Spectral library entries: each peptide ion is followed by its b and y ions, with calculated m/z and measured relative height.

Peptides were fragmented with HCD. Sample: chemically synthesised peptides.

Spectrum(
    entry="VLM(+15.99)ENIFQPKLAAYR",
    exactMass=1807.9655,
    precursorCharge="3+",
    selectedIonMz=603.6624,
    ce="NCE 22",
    masses=np.array([175.119, 213.160, 338.182, 360.195, 409.219, 409.748, 473.777, 480.257, 489.238, 547.311, 593.341, 603.853, 660.875, 665.365, 716.365, 721.436, 725.396, 798.914, 818.488, 855.456, 863.433, 946.547, 991.492, 1093.615]),
    heights=np.array([7, 313, 4, 91, 8, 116, 58, 15, 26, 179, 25, 108, 167, 2, 51, 5, 435, 1000, 49, 76, 12, 9, 12, 11]),
    annotation=["y1", "b2", "y2", "b3", "y3", "y7²⁺", "y8²⁺", "y4", "b4", "y9²⁺", "y5", "y10²⁺", "y11²⁺", "b11²⁺", "b6", "y6", "y12²⁺", "y13²⁺", "y7", "y14²⁺", "b7", "y8", "b8", "y9"]
)

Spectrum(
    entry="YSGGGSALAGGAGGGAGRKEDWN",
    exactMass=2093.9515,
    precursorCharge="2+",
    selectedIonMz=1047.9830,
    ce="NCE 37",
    masses=np.array([251.103, 308.124, 422.167, 509.199, 580.236, 666.308, 691.305, 693.320, 701.827, 758.369, 764.357, 847.406, 888.917, 904.427, 975.464, 1032.486, 1089.507, 1146.529, 1217.566, 1274.587, 1331.609, 1402.646, 1515.730, 1586.767, 1673.799]),
    heights=np.array([93, 51, 90, 101, 144, 56, 136, 77, 112, 82, 60, 52, 42, 131, 72, 89, 121, 352, 258, 270, 1000, 927, 293, 100, 57]),
    annotation=["b2", "b3", "b5", "b6", "b7", "y14²⁺", "y5", "b8", "y15²⁺", "y16²⁺", "b9", "y6", "b21²⁺", "y7", "y8", "y9", "y10", "y11", "y12", "y13", "y14", "y15", "y16", "y17", "y18"]
)

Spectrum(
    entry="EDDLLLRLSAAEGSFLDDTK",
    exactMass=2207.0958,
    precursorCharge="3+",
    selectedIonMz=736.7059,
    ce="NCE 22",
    masses=np.array([147.113, 248.160, 363.187, 413.203, 428.232, 441.714, 473.188, 478.214, 484.774, 506.235, 528.290, 541.754, 563.809, 577.272, 586.272, 591.298, 599.327, 620.788, 663.849, 692.359, 699.356, 735.875, 738.367, 755.381, 809.410, 811.923, 825.399, 855.457, 865.952, 868.465, 882.420, 968.541, 980.979, 1011.463, 1055.573, 1082.500, 1126.610, 1153.537, 1197.647]),
    heights=np.array([58, 219, 74, 32, 101, 28, 97, 227, 96, 141, 260, 214, 290, 205, 91, 285, 550, 43, 726, 245, 166, 203, 337, 259, 98, 223, 271, 88, 47, 188, 1000, 89, 56, 392, 101, 283, 148, 201, 151]),
    annotation=["y1", "y2", "y3", "y7²⁺", "b7²⁺", "y8²⁺", "b4", "y4", "b8²⁺", "y9²⁺", "b9²⁺", "y10²⁺", "b10²⁺", "y11²⁺", "b5", "y5", "b11²⁺", "y12²⁺", "b12²⁺", "b13²⁺", "b6", "b14²⁺", "y6", "y14²⁺", "b15²⁺", "y15²⁺", "y7", "b7", "b16²⁺", "y16²⁺", "y8", "b8", "b18²⁺", "y9", "b9", "y10", "b10", "y11", "b11"]
)

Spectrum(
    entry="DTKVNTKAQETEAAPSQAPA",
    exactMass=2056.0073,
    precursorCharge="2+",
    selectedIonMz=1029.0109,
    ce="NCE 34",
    masses=np.array([187.108, 217.082, 258.145, 345.177, 386.203, 444.245, 473.235, 558.288, 570.288, 641.325, 659.336, 673.333, 699.847, 708.852, 712.362, 744.370, 787.431, 858.468, 900.442, 935.961, 986.527, 1115.569, 1345.659, 1416.697, 1487.734]),
    heights=np.array([1000, 26, 164, 69, 36, 133, 23, 72, 245, 83, 72, 43, 43, 72, 27, 89, 67, 81, 61, 58, 78, 87, 37, 78, 141]),
    annotation=["y2", "b2", "y3", "b3", "y4", "b4", "y5", "b5", "y6", "y7", "b6", "b12²⁺", "y14²⁺", "b13²⁺", "y8", "b14²⁺", "b7", "b8", "b17²⁺", "b18²⁺", "b9", "b10", "b12", "b13", "b14"]
)

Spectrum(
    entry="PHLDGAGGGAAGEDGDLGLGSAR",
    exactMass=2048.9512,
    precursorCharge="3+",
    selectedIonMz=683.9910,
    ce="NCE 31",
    masses=np.array([175.119, 235.119, 246.156, 252.150, 324.659, 333.188, 337.203, 348.203, 353.169, 381.680, 390.210, 417.199, 452.717, 463.230, 480.741, 481.228, 503.294, 520.251, 545.262, 545.749, 560.315, 573.773, 591.289, 603.263, 609.291, 631.773, 648.310, 673.399, 689.287, 705.331, 745.829, 762.353, 774.340, 788.426, 794.372, 833.390, 845.448, 904.427, 960.474, 961.449, 1089.517, 1090.491, 1146.539, 1205.518, 1217.576, 1377.567, 1547.672]),
    heights=np.array([79, 143, 56, 7, 27, 85, 13, 34, 82, 205, 550, 242, 97, 74, 7, 61, 205, 26, 14, 69, 1000, 20, 114, 65, 32, 27, 58, 414, 188, 63, 19, 379, 19, 123, 8, 550, 353, 297, 408, 264, 90, 91, 252, 19, 71, 79, 13]),
    annotation=["y1", "b2", "y2", "y5²⁺", "b7²⁺", "y3", "y7²⁺", "b3", "b8²⁺", "b9²⁺", "y4", "b10²⁺", "b11²⁺", "b4", "y10²⁺", "b12²⁺", "y5", "b5", "y11²⁺", "b13²⁺", "y6", "y12²⁺", "b6", "b14²⁺", "y13²⁺", "b15²⁺", "b7", "y7", "b16²⁺", "b8", "b17²⁺", "b9", "b18²⁺", "y8", "y19²⁺", "b10", "y9", "b11", "y10", "b12", "y11", "b13", "y12", "b14", "y13", "b16", "b18"]
)

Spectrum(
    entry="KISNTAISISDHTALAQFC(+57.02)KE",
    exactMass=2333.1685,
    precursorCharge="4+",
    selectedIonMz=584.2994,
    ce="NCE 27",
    masses=np.array([148.060, 242.186, 272.658, 276.155, 292.131, 308.177, 329.218, 356.160, 364.719, 391.679, 408.235, 436.186, 443.261, 448.221, 518.282, 536.256, 541.962, 544.309, 573.951, 583.254, 584.648, 602.793, 615.346, 634.336, 660.306, 684.859, 687.014, 703.822, 711.313, 720.378, 728.430, 729.712, 760.364, 776.920, 782.350, 803.880, 812.439, 815.462, 860.422, 876.468, 895.434, 895.941, 966.471, 1067.519]),
    heights=np.array([214, 19, 59, 135, 60, 147, 12, 74, 30, 43, 71, 181, 39, 15, 17, 18, 18, 358, 32, 364, 142, 41, 725, 25, 40, 65, 14, 394, 117, 287, 142, 29, 193, 325, 122, 1000, 155, 60, 401, 68, 31, 20, 30, 20]),
    annotation=["y1", "b2", "b5²⁺", "y2", "y4²⁺", "b6²⁺", "b3", "y5²⁺", "b7²⁺", "y6²⁺", "b8²⁺", "y3", "b4", "y7²⁺", "b15³⁺", "y14³⁺", "b16³⁺", "b5", "y15³⁺", "y4", "b17³⁺", "y10²⁺", "b6", "b12²⁺", "y11²⁺", "b13²⁺", "b19³⁺", "y12²⁺", "y5", "b14²⁺", "b7", "b20³⁺", "y13²⁺", "b15²⁺", "y6", "y14²⁺", "b16²⁺", "b8", "y15²⁺", "b17²⁺", "y7", "y16²⁺", "y8", "y9"]
)

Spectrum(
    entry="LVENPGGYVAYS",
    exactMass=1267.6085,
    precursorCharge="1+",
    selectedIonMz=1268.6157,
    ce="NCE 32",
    masses=np.array([213.160, 269.113, 340.150, 342.202, 439.219, 456.245, 553.298, 602.282, 610.320, 659.304, 667.341, 813.378, 830.404, 929.473, 1000.510, 1163.573]),
    heights=np.array([351, 93, 42, 213, 144, 261, 102, 76, 75, 172, 197, 1000, 460, 148, 73, 18]),
    annotation=["b2", "y2", "y3", "b3", "y4", "b4", "b5", "y5", "b6", "y6", "b7", "y8", "b8", "b9", "b10", "b11"]
)

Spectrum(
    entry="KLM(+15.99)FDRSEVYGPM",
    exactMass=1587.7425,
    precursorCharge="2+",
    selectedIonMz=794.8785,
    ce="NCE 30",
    masses=np.array([150.058, 242.186, 247.111, 304.133, 389.222, 467.196, 512.250, 561.784, 566.264, 643.316, 651.317, 671.827, 720.353, 807.418, 938.440, 1023.493, 1053.467, 1122.561, 1200.535, 1285.625, 1342.646, 1347.571, 1460.655]),
    heights=np.array([20, 53, 1000, 440, 29, 110, 105, 120, 13, 160, 30, 150, 88, 13, 45, 104, 36, 164, 87, 138, 132, 69, 34]),
    annotation=["y1", "b2", "y2", "y3", "b3", "y4", "b8²⁺", "b9²⁺", "y5", "b10²⁺", "b5", "b11²⁺", "b12²⁺", "b6", "y8", "b8", "y9", "b9", "y10", "b10", "b11", "y11", "y12"]
)

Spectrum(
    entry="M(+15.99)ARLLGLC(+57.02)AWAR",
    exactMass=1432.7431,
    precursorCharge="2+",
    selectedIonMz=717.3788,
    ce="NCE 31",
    masses=np.array([175.119, 219.080, 246.156, 375.181, 386.231, 432.235, 466.246, 501.765, 601.349, 608.343, 630.323, 643.861, 663.303, 771.455, 776.387, 833.409, 931.485, 946.493, 1002.522, 1059.577, 1188.602, 1259.639]),
    heights=np.array([1000, 122, 106, 114, 58, 76, 58, 60, 81, 189, 64, 333, 188, 67, 67, 827, 108, 592, 425, 521, 101, 168]),
    annotation=["y1", "b2", "y2", "b3", "b7²⁺", "y3", "b8²⁺", "b9²⁺", "b5", "y10²⁺", "b11²⁺", "y11²⁺", "y5", "b7", "y6", "y7", "b8", "y8", "b9", "y9", "b10", "b11"]
)

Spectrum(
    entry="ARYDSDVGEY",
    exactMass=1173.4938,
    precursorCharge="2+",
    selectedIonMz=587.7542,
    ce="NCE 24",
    masses=np.array([182.081, 228.146, 311.124, 354.651, 368.145, 391.209, 404.185, 432.696, 467.214, 497.217, 506.236, 593.268, 669.273, 708.295, 807.363, 864.385, 993.427]),
    heights=np.array([1000, 18, 54, 18, 110, 6, 45, 77, 26, 111, 38, 23, 4, 344, 618, 489, 956]),
    annotation=["y1", "b2", "y2", "b6²⁺", "y3", "b3", "b7²⁺", "b8²⁺", "y4", "b9²⁺", "b4", "b5", "y6", "b6", "b7", "b8", "b9"]
)